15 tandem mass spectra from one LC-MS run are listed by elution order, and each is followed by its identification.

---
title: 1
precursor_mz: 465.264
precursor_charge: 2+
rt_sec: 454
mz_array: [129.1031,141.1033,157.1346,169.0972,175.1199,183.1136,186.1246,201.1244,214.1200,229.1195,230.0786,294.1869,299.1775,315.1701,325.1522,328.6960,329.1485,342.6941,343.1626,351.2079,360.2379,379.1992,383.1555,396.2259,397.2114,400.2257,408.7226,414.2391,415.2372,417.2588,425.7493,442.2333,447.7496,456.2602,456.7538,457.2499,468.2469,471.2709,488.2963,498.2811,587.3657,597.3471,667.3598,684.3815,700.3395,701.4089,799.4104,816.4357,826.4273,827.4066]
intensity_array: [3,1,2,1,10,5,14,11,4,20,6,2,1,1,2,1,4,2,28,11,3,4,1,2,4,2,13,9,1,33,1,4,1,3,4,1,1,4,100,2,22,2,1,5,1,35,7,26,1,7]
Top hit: LDNVAGGKR (very high, 99%)
Chemical formula: C38H68N14O13
Calculated mass: 928.5090 Da
Order not fixed by the main ion series: G7-K8
Interpreted peaks:
y1	175.1199
int(GK)	186.1246
a2	201.1244
int(NV)	214.1200
b2	229.1195
int(DN)	230.0786
y6++	294.1869
a3	315.1701
b3-H2O	325.1522
int(DNV)	329.1485
y7-NH3++	342.6941
b3	343.1626
y7++	351.2079
y3	360.2379
y8++	408.7226
a4	414.2391
y4	417.2588
b4	442.2333
prec-H2O++	456.2602
prec-NH3++	456.7538
y5-NH3	471.2709
y5	488.2963
y6	587.3657
y7-NH3	684.3815
y7	701.4089
y8-NH3	799.4104
y8	816.4357

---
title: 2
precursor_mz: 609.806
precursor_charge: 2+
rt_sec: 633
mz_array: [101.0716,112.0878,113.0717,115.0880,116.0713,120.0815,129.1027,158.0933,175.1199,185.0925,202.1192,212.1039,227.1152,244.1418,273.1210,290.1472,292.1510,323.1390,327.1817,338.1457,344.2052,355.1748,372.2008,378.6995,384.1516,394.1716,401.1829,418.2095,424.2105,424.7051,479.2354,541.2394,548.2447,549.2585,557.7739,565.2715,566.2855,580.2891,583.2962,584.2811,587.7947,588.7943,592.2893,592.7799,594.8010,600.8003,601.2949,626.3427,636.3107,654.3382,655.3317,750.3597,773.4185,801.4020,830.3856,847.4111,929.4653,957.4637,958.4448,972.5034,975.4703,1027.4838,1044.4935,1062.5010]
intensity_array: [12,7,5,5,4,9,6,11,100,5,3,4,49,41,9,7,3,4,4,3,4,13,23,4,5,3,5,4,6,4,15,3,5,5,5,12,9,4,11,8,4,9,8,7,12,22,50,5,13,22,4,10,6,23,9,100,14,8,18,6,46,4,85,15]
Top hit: SRQPNAFQDR (very high, 99%)
Chemical formula: C50H79N19O17
Calculated mass: 1217.5901 Da
Order not fixed by the main ion series: none
Interpreted peaks:
imm(Q)	101.0716
imm(R-NH3)	112.0878
imm(F)	120.0815
y1-NH3	158.0933
y1	175.1199
int(PN)	212.1039
b2-NH3	227.1152
b2	244.1418
y2-NH3	273.1210
y2	290.1472
b5++	292.1510
a3	344.2052
b3-NH3	355.1748
b3	372.2008
y3-NH3	401.1829
y3	418.2095
y7++	424.2105
y8-H2O++	479.2354
y4-NH3	548.2447
y9-NH3++	557.7739
y4	565.2715
y9++	566.2855
b5	583.2962
prec-H2O++	600.8003
prec-NH3++	601.2949
a6	626.3427
y5	636.3107
b6	654.3382
y6	750.3597
b7	801.4020
y7-NH3	830.3856
y7	847.4111
b8	929.4653
y8-H2O	957.4637
y8-NH3	958.4448
y8	975.4703
b9-NH3	1027.4838
b9	1044.4935

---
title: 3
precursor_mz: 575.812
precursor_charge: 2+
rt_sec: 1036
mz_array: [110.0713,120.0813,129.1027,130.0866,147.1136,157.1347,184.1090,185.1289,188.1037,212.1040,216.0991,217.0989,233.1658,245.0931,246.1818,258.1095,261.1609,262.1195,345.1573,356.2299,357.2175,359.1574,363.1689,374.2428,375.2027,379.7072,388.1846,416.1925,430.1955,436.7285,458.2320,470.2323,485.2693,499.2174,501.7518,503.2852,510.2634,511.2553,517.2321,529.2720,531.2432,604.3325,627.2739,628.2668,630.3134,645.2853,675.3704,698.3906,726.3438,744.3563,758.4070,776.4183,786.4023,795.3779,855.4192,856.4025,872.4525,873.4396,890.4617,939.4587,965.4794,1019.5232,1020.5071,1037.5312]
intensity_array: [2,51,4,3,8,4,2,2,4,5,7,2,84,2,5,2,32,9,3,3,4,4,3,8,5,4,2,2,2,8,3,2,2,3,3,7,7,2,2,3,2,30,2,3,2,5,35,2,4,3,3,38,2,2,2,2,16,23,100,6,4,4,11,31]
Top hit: IFNTATEQVK (very high, 99%)
Chemical formula: C51H83N13O17
Calculated mass: 1149.6030 Da
Order not fixed by the main ion series: none
Interpreted peaks:
imm(F)	120.0813
y1-H2O	129.1027
y1-NH3	130.0866
y1	147.1136
int(NT-CO)	188.1037
int(NT)	216.0991
a2	233.1658
y2	246.1818
int(EQ)	258.1095
b2	261.1609
int(FN)	262.1195
int(FNT-H2O)	345.1573
y3-H2O	356.2299
y3-NH3	357.2175
int(TEQ)	359.1574
int(FNT)	363.1689
y3	374.2428
b3	375.2027
y7-H2O++	379.7072
int(NTAT)	388.1846
int(ATEQ)	430.1955
y8-H2O++	436.7285
y4-H2O	485.2693
y4	503.2852
y9-H2O++	510.2634
y5	604.3325
y6	675.3704
y7-H2O	758.4070
y7	776.4183
y8-H2O	872.4525
y8-NH3	873.4396
y8	890.4617
y9-H2O	1019.5232
y9-NH3	1020.5071
y9	1037.5312

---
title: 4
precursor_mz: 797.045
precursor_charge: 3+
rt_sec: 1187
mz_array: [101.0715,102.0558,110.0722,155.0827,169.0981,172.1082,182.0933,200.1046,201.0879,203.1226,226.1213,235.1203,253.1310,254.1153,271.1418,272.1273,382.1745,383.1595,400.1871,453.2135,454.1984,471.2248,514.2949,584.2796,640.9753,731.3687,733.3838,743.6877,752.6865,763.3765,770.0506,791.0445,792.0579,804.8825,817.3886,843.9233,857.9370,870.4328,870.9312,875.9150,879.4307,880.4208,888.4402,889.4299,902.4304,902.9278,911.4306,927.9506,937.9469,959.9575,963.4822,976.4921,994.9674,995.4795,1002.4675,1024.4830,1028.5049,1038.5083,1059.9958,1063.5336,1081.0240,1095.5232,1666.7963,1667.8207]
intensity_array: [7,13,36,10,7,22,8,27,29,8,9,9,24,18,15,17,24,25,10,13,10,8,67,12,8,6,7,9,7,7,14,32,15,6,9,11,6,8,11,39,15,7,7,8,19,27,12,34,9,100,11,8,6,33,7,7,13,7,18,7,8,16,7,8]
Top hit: QAAEAPAPEAARPADATLM(ox)EEHP (high, 90%)
Chemical formula: C100H157N29O37S
Calculated mass: 2388.1016 Da
Order not fixed by the main ion series: Q1-A2, P8-E20, H22-P23
Interpreted peaks:
a1	101.0715
imm(E)	102.0558
imm(H)	110.0722
int(AP)	169.0981
a2	172.1082
b2-H2O	182.0933
b2	200.1046
int(AE)	201.0879
y2-H2O	235.1203
y2	253.1310
b3-NH3	254.1153
b3	271.1418
int(AAE)	272.1273
y3	382.1745
b4-NH3	383.1595
b4	400.1871
b5-H2O	453.2135
b5-NH3	454.1984
b5	471.2248
prec-H2O+++	791.0445
b18-NH3++	857.9370
y16++	875.9150
y8-CH4SO	879.4307
y17-H2O++	902.4304
y17-NH3++	902.9278
y17++	911.4306
y18++	959.9575
y19-CH4SO++	963.4822
y19++	995.4795
y20++	1059.9958
y21++	1095.5232

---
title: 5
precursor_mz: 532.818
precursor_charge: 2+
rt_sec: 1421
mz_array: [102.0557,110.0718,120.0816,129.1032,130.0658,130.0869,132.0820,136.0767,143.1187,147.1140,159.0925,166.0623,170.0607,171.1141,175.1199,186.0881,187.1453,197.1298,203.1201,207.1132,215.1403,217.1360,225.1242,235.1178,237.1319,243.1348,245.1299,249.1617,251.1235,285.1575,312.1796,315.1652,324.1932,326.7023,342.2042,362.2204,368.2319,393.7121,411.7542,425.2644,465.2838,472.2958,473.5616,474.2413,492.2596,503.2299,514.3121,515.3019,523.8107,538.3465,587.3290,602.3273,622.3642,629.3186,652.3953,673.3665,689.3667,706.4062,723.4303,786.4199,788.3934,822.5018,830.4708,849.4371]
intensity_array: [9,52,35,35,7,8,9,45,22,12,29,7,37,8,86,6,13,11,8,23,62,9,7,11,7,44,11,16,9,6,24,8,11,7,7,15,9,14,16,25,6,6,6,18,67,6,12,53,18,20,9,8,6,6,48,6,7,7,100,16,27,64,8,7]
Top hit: ELVANLIHR (very high, 99%)
Chemical formula: C47H81N15O13
Calculated mass: 1063.6138 Da
Order not fixed by the main ion series: E1-L2
Interpreted peaks:
a1	102.0557
imm(H)	110.0718
int(VA-CO)	143.1187
int(VA)	171.1141
y1	175.1199
int(AN)	186.0881
a2	215.1403
b2-H2O	225.1242
b2	243.1348
int(VAN)	285.1575
y2	312.1796
b3-H2O	324.1932
y5++	326.7023
b3	342.2042
y6++	362.2204
y7++	411.7542
y3	425.2644
prec-H2O++	523.8107
y4	538.3465
b6-H2O	622.3642
y5	652.3953
y6-NH3	706.4062
y6	723.4303
y7	822.5018

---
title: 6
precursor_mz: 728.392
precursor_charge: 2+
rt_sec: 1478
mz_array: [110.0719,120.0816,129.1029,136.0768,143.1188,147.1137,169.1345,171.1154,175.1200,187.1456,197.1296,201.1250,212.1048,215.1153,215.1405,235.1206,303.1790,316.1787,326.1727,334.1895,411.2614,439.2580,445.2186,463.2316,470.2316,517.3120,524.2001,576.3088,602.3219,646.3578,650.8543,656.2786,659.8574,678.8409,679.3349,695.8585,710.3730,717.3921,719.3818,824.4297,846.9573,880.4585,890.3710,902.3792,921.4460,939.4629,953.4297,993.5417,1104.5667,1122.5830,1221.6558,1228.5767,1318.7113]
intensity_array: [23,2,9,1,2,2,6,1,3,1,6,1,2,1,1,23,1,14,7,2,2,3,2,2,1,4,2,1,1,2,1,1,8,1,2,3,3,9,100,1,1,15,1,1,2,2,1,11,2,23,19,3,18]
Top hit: HPVEIYAETLAGR (very high, 99%)
Chemical formula: C65H102N18O20
Calculated mass: 1454.7518 Da
Order not fixed by the main ion series: T9-L10, A11-G12
Interpreted peaks:
imm(H)	110.0719
imm(Y)	136.0768
int(PV-CO)	169.1345
y1	175.1200
int(TL-CO)	187.1456
int(PV)	197.1296
y2-NH3	215.1153
int(TL)	215.1405
b2	235.1206
y3	303.1790
b3-H2O	316.1787
int(PVE)	326.1727
b3	334.1895
int(PVEI)	439.2580
b4-H2O	445.2186
b4	463.2316
b8++	470.2316
y5	517.3120
y11-H2O++	602.3219
y6	646.3578
y12-H2O++	650.8543
y12++	659.8574
y7	717.3921
prec-H2O++	719.3818
y8	880.4585
b8-H2O	921.4460
b8	939.4629
y9	993.5417
y10-H2O	1104.5667
y10	1122.5830
y11	1221.6558
y12	1318.7113

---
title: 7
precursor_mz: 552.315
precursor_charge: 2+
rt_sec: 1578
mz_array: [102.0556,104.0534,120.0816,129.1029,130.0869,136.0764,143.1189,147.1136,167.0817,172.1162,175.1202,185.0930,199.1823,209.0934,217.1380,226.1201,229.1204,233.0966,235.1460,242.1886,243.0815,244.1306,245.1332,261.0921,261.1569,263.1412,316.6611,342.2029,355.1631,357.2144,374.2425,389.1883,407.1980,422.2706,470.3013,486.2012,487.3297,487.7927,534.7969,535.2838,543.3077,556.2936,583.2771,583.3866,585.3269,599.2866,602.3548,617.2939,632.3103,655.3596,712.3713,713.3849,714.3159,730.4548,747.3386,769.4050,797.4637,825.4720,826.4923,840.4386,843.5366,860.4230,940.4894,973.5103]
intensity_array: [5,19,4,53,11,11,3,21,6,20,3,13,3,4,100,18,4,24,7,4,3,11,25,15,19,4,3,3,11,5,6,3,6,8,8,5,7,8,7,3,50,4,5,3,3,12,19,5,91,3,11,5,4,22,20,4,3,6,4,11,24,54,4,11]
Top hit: EMLKDLLNK (very high, 99%)
Chemical formula: C48H86N12O15S
Calculated mass: 1102.6056 Da
Order not fixed by the main ion series: none
Interpreted peaks:
a1	102.0556
imm(M)	104.0534
y1-H2O	129.1029
y1-NH3	130.0869
y1	147.1136
a2	233.0966
b2-H2O	243.0815
y2-NH3	244.1306
b2	261.0921
y2	261.1569
int(DLL)	342.2029
y3-NH3	357.2144
y3	374.2425
y7++	422.2706
y4-NH3	470.3013
y4	487.3297
y8++	487.7927
prec-H2O++	543.3077
y5-NH3	585.3269
b5-H2O	599.2866
y5	602.3548
b6-H2O	712.3713
y6	730.4548
y7	843.5366
b8-NH3	940.4894
Probable second peptide in the scan: VYANVAFYR (2+), giving y1 175.1202, b2 263.1412, y4 556.2936, y5 655.3596, y6 769.4050, y7 840.4386

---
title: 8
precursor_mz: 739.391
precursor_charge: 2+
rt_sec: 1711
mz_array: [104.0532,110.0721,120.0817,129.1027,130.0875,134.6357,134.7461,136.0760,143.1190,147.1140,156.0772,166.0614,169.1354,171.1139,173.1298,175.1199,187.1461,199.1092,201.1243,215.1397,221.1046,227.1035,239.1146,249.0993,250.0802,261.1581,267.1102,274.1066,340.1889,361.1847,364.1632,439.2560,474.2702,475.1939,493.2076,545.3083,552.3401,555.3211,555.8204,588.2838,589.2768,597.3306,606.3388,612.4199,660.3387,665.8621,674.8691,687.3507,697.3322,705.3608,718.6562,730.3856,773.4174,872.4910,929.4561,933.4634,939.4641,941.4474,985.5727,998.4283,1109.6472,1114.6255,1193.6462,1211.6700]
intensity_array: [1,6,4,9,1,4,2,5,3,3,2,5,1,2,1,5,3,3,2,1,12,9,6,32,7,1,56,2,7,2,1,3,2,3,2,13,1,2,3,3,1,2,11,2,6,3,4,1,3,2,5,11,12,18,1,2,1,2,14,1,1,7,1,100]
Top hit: EHPEIVLDALGER (very high, 99%)
Chemical formula: C64H104N18O22
Calculated mass: 1476.7573 Da
Order not fixed by the main ion series: G11-E12
Interpreted peaks:
imm(H)	110.0721
int(LG-CO)	143.1190
int(LG)	171.1139
y1	175.1199
int(PE-CO)	199.1092
int(PE)	227.1035
a2	239.1146
b2-H2O	249.0993
b2	267.1102
int(PEI)	340.1889
y3	361.1847
b3	364.1632
int(PEIV)	439.2560
y4	474.2702
b4-H2O	475.1939
b4	493.2076
y5	545.3083
int(PEIVL)	552.3401
b5-H2O	588.2838
y11-H2O++	597.3306
y11++	606.3388
y6	660.3387
y12-H2O++	665.8621
y12++	674.8691
b6-H2O	687.3507
b6	705.3608
prec-H2O++	730.3856
y7	773.4174
y8	872.4910
y9	985.5727
y10	1114.6255
y11	1211.6700

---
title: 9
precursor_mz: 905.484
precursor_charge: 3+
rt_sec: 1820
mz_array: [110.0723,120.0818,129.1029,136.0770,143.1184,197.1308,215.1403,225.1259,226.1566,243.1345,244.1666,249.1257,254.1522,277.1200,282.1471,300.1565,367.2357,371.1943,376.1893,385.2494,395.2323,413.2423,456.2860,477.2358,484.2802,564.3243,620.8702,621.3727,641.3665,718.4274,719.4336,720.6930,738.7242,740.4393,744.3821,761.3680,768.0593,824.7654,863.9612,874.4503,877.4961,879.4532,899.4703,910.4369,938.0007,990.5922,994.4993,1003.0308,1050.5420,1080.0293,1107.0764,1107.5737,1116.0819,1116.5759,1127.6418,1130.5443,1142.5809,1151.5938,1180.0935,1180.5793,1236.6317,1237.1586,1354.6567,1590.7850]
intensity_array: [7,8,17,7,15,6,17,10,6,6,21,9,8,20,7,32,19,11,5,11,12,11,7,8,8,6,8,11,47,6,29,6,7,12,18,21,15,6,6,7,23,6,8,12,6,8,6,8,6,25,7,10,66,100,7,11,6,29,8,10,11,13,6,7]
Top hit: ELGIAPEMFEKNDIHIHVPAGATPK (high, 90%)
Chemical formula: C122H192N32O36S
Calculated mass: 2713.3898 Da
Order not fixed by the main ion series: E1-L2, P6-E7, M8-F9, E10-D13, P19-T23, P24-K25
Interpreted peaks:
imm(H)	110.0723
imm(F)	120.0818
y1-H2O	129.1029
int(VP)	197.1308
a2	215.1403
b2-H2O	225.1259
y2-H2O	226.1566
b2	243.1345
y2	244.1666
int(FE-CO)	249.1257
int(FE)	277.1200
b3-H2O	282.1471
b3	300.1565
a4	385.2494
b4-H2O	395.2323
b4	413.2423
a5	456.2860
b5	484.2802
y11++	564.3243
y12++	620.8702
y12++ isotope	621.3727
y7	641.3665
y8	740.4393
y23+++	824.7654
y16++	863.9612
y9	877.4961
prec-H2O+++	899.4703
y10	990.5922
y18-NH3++	994.4993
y18++	1003.0308
y20-H2O++	1107.0764
y20-NH3++	1107.5737
y20++	1116.0819
y20++ isotope	1116.5759
y11	1127.6418
y21-H2O++	1142.5809
y21++	1151.5938
y23++	1236.6317

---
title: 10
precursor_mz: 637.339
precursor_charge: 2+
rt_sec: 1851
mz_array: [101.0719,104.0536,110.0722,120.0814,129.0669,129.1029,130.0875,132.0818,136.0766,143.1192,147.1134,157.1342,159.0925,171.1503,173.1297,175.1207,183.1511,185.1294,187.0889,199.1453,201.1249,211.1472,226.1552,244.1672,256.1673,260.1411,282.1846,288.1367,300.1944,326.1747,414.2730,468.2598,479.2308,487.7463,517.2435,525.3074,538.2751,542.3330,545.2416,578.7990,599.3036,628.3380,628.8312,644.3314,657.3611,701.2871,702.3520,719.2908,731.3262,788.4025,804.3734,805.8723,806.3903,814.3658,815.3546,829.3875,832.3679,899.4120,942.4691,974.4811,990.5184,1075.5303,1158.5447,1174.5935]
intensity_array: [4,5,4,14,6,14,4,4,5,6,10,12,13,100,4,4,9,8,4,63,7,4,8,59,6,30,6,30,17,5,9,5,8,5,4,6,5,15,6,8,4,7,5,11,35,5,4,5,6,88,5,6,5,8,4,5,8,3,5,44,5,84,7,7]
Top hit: VVTWMDQGLPK (very high, 99%)
Chemical formula: C58H92N14O16S
Calculated mass: 1272.6536 Da
Order not fixed by the main ion series: G8-L9
Interpreted peaks:
imm(Q)	101.0719
imm(M)	104.0536
y1-H2O	129.1029
y1-NH3	130.0875
y1	147.1134
imm(W)	159.0925
a2	171.1503
int(VT-CO)	173.1297
int(LP-CO)	183.1511
b2	199.1453
int(VT)	201.1249
int(LP)	211.1472
y2-H2O	226.1552
y2	244.1672
int(TW-CO)	260.1411
b3-H2O	282.1846
int(TW)	288.1367
b3	300.1944
y4	414.2730
b4-H2O	468.2598
y8-NH3++	479.2308
y8++	487.7463
y5-NH3	525.3074
y5	542.3330
y10-H2O++	578.7990
b5-H2O	599.3036
prec-H2O++	628.3380
y6	657.3611
y7	788.4025
b8-H2O	899.4120
y8	974.4811
y9	1075.5303
y10	1174.5935
Probable second peptide in the scan: ALAAQEGISELTEEHWK (3+), giving b2 185.1294, b3 256.1673, y6 829.3875, y7 942.4691, y9 1158.5447

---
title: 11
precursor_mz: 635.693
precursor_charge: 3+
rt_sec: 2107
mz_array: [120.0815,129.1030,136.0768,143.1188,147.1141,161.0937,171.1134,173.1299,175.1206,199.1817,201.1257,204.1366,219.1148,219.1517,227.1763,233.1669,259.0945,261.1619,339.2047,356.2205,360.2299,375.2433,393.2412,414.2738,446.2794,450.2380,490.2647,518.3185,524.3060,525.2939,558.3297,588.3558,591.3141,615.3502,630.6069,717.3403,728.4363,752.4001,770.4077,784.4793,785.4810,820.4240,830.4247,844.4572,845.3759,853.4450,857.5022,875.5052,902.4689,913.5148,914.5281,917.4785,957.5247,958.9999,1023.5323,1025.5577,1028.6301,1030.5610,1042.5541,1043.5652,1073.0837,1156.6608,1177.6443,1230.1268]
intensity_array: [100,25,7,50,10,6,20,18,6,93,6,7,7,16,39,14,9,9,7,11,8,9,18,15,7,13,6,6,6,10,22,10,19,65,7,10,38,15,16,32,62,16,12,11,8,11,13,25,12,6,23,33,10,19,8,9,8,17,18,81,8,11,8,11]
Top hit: EGSKPVATFLFLGPTGVGK (very high, 99%)
Chemical formula: C89H141N21O25
Calculated mass: 1904.0407 Da
Order not fixed by the main ion series: E1-T8, P14-T15, G16-V17
Interpreted peaks:
imm(F)	120.0815
y1-H2O	129.1030
y1	147.1141
y2	204.1366
y4	360.2299
b9-H2O++	450.2380
y6	558.3297
y7	615.3502
y8	728.4363
b8-H2O	752.4001
b8	770.4077
y9-H2O	857.5022
y9	875.5052
b9	917.4785
b10	1030.5610
b11	1177.6443
Probable second peptide in the scan: LIEEPVAAWIK (2+), giving b2 227.1763, b3 356.2205, y3 446.2794, y5 588.3558, y7 784.4793

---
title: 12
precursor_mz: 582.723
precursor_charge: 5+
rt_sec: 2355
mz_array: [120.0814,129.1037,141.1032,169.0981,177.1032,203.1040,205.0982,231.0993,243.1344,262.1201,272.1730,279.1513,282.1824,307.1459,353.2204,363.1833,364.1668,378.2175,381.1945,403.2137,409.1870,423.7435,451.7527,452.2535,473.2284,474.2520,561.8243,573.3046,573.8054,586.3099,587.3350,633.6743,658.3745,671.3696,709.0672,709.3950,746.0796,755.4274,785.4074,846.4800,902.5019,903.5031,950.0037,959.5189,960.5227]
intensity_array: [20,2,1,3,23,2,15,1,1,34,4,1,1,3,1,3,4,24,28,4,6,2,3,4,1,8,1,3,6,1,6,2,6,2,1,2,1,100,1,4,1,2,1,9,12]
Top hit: TEIELAQILGYGKKEDFKPIFDQVK (high, 90%)
Chemical formula: C135H213N31O40
Calculated mass: 2908.5586 Da
Order not fixed by the main ion series: T1-E2, I3-E4, A6-Q7, G10-K18, P19-K25
Interpreted peaks:
imm(F)	120.0814
y1-H2O	129.1037
a2	203.1040
b2	231.0993
y7++	423.7435
b4	473.2284
b5	586.3099
y16+++	633.6743
y17+++	671.3696
y18+++	709.0672
y18+++ isotope	709.3950
b7	785.4074
y7	846.4800
y16++	950.0037
b17-H2O++	959.5189
Probable second peptide in the scan: GFGFPALAMPR (2+), giving b2 205.0982, b3 262.1201, y2 272.1730, y3 403.2137, b4 409.1870, y4 474.2520, y5 587.3350, y6 658.3745, y7 755.4274, y8 902.5019

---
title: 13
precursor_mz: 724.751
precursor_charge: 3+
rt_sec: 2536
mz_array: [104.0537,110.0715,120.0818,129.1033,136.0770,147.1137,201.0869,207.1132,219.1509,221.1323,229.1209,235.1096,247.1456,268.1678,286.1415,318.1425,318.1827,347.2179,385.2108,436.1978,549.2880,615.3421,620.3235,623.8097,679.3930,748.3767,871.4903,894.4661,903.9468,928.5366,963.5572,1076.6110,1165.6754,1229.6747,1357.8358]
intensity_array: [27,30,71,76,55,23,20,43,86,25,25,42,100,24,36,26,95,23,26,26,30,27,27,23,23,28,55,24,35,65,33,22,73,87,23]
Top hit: VFAIGDIVKPGLLTQAIGM(ox)GR (high, 90%)
Chemical formula: C98H166N26O27S
Calculated mass: 2171.2136 Da
Order not fixed by the main ion series: V1-F2, G5-V8, P10-T14, G18-R21
Interpreted peaks:
imm(M)	104.0537
imm(F)	120.0818
a2	219.1509
int(DI)	229.1209
b2	247.1456
int(PGL)	268.1678
int(IGD)	286.1415
b3	318.1827
int(GDIV)	385.2108
y4	436.1978
y5	549.2880
y12++	615.3421
y6	620.3235
y13++	679.3930
y7	748.3767
y17++	871.4903
y19++	963.5572
y12-CH4SO	1165.6754
y12	1229.6747

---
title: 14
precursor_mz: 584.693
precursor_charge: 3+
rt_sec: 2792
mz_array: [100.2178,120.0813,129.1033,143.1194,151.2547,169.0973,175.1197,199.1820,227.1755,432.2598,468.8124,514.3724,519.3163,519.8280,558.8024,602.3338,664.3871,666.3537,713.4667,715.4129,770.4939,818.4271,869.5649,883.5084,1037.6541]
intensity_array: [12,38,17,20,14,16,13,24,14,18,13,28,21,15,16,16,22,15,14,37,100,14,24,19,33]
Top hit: ILGFVNAPAVGQALLLR (high, 90%)
Chemical formula: C82H138N22O20
Calculated mass: 1751.0458 Da
Order not fixed by the main ion series: G3-A7, P8-A9, Q12-A13
Interpreted peaks:
imm(F)	120.0813
int(AP)	169.0973
y1	175.1197
a2	199.1820
b2	227.1755
y4	514.3724
y6	713.4667
b7	715.4129
y7	770.4939
y8	869.5649
b9	883.5084
y10	1037.6541

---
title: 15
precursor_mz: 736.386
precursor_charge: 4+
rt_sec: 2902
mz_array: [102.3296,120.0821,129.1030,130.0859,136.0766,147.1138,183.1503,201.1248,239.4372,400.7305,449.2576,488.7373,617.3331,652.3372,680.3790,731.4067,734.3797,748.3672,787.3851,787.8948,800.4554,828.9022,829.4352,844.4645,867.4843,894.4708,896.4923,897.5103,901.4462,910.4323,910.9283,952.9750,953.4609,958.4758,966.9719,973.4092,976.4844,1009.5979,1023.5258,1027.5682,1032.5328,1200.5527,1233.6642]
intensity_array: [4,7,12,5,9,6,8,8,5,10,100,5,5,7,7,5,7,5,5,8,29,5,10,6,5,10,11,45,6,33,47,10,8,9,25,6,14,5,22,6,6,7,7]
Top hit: FEKDTILYFREMMDLLPPAESGIVK (high, 90%)
Chemical formula: C135H212N30O39S2
Calculated mass: 2941.4969 Da
Order not fixed by the main ion series: F1-I6, L7-M12, M13-D14, P18-V24
Interpreted peaks:
imm(F)	120.0821
y1-H2O	129.1030
y1-NH3	130.0859
imm(Y)	136.0766
y1	147.1138
y8++	400.7305
y9++	449.2576
b6	734.3797
b12++	787.3851
y8	800.4554
y9	897.5103
b14++	910.4323
b14++ isotope	910.9283
b15++	966.9719
b16++	1023.5258

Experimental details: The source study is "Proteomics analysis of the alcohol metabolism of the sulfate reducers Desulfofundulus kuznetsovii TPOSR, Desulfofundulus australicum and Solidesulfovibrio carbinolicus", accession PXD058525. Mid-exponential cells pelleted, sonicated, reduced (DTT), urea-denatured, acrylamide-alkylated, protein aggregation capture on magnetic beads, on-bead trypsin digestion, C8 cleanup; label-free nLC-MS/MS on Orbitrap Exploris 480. Experimental condition: material: cells; genotype: wild type; treatment: electron donor: methanol; dose: 20 mM; medium: sulfate basal medium with cobalt and vitamin B12; time: mid-exponential phase. Proteolysis was carried out with trypsin. Precursors were fragmented using HCD; instrument: Orbitrap Exploris 480.